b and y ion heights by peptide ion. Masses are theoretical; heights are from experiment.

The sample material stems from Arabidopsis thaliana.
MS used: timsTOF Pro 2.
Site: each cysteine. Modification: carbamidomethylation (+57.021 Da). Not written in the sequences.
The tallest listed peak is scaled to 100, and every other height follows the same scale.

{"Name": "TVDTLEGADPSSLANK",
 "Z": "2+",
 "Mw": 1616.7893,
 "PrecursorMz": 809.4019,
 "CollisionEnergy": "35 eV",
 "mz_values": [332.193,417.198,530.282,532.309,659.325,716.346,716.394,787.383,831.421,902.410,902.458,959.479,1088.522,1173.527,1201.606,1286.611],
 "intensity_values": [61.3,54.6,87.4,100.0,58.8,46.2,65.5,29.4,97.5,68.9,55.5,86.6,97.5,19.3,47.9,57.1],
 "ion": ["y3","b4","b5","y5","b6","b7","y7","b8","y8","b9","y9","y10","y11","b12","y12","b13"]}

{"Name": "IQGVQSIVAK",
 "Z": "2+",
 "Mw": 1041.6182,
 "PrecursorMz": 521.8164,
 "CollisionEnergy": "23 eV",
 "mz_values": [317.218,430.302,517.334,645.393,744.461,801.483,929.541],
 "intensity_values": [95.5,15.8,94.7,88.0,51.1,100.0,53.4],
 "ion": ["y3","y4","y5","y6","y7","y8","y9"]}

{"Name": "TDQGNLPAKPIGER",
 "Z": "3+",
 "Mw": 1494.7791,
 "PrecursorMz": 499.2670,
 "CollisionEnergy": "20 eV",
 "mz_values": [434.256,547.819,571.320,576.330,640.359,770.452,867.505],
 "intensity_values": [96.1,100.0,65.9,63.6,90.7,54.2,59.7],
 "ion": ["y8^2+","y10^2+","y5","y11^2+","y12^2+","y7","y8"]}

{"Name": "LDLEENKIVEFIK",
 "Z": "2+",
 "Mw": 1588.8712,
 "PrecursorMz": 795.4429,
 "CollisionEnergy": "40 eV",
 "mz_values": [407.265,536.308,600.288,635.376,748.460,842.425,955.509,1054.578,1183.620,1248.683,1443.773],
 "intensity_values": [13.6,48.0,81.9,59.9,11.3,63.8,54.2,100.0,28.8,63.8,33.9],
 "ion": ["y3","y4","b5","y5","y6","b7","b8","b9","b10","y10","b12"]}

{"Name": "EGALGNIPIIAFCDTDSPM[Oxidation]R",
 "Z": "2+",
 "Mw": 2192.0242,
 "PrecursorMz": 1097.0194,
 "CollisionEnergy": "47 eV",
 "mz_values": [506.239,542.257,655.341,837.341,865.478,978.562,997.371,1144.440,1215.477,1328.561,1441.645,1538.698],
 "intensity_values": [81.4,47.6,66.1,54.8,67.7,40.3,34.7,56.4,100.0,84.7,18.5,25.0],
 "ion": ["y4","b6","b7","y7","b9","b10","y8","y9","y10","y11","y12","y13"]}

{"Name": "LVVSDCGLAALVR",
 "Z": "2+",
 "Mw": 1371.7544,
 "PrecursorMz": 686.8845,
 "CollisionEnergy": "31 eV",
 "mz_values": [312.228,399.260,458.309,529.346,642.430,699.451,859.482,915.460,974.509,1061.541,1160.609],
 "intensity_values": [87.2,34.6,67.7,50.4,64.6,66.2,27.8,52.6,100.0,69.2,75.9],
 "ion": ["b3","b4","y4","y5","y6","y7","y8","b9","y9","y10","y11"]}

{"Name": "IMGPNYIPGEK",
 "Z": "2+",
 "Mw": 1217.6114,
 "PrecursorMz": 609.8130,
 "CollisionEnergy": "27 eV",
 "mz_values": [430.230,543.314,706.377,820.420,917.473,974.494,1105.535],
 "intensity_values": [64.9,72.5,43.5,61.1,49.6,100.0,47.3],
 "ion": ["y4","y5","y6","y7","y8","y9","y10"]}

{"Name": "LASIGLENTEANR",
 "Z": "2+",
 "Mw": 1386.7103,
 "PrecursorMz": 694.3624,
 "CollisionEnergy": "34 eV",
 "mz_values": [360.199,442.266,489.242,555.350,590.289,704.332,833.375,946.459,1003.480,1116.564,1203.596],
 "intensity_values": [48.8,100.0,25.8,66.0,22.5,72.3,51.2,40.2,40.7,26.8,36.8],
 "ion": ["y3","b5","y4","b6","y5","y6","y7","y8","y9","y10","y11"]}

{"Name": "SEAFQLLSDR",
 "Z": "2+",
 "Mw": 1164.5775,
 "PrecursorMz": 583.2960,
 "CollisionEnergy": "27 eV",
 "mz_values": [288.119,290.146,603.346,731.405,789.414,876.446,878.473,949.510],
 "intensity_values": [77.4,100.0,67.1,75.3,46.6,63.7,44.5,31.5],
 "ion": ["b3","y2","y5","y6","b7","b8","y7","y8"]}

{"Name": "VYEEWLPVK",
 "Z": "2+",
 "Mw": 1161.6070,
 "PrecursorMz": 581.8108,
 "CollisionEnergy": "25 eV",
 "mz_values": [263.139,343.234,392.182,456.318,521.224,642.397,771.440,820.388,900.483,1063.546],
 "intensity_values": [52.4,38.4,44.5,27.4,42.1,100.0,78.7,28.1,51.2,68.9],
 "ion": ["b2","y3","b3","y4","b4","y5","y6","b6","y7","y8"]}

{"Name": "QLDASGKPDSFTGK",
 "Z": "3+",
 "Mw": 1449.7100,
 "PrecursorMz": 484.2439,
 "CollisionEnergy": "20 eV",
 "mz_values": [512.259,539.282,547.777,605.291,654.309,751.362],
 "intensity_values": [47.9,89.1,74.7,60.9,100.0,52.1],
 "ion": ["y10^2+","y5","y11^2+","y12^2+","y6","y7"]}

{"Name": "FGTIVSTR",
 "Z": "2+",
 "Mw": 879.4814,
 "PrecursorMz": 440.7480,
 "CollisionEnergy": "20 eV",
 "mz_values": [306.145,363.199,419.229,462.267,575.351,676.399,733.420],
 "intensity_values": [7.6,53.4,81.3,100.0,60.2,69.5,93.2],
 "ion": ["b3","y3","b4","y4","y5","y6","y7"]}

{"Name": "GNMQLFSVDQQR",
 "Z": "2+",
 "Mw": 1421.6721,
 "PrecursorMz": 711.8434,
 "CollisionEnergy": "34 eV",
 "mz_values": [303.112,431.236,544.255,546.263,645.331,732.363,877.424,879.432],
 "intensity_values": [100.0,28.5,72.4,52.8,72.4,82.9,54.5,16.3],
 "ion": ["b3","y3","b5","y4","y5","y6","b8","y7"]}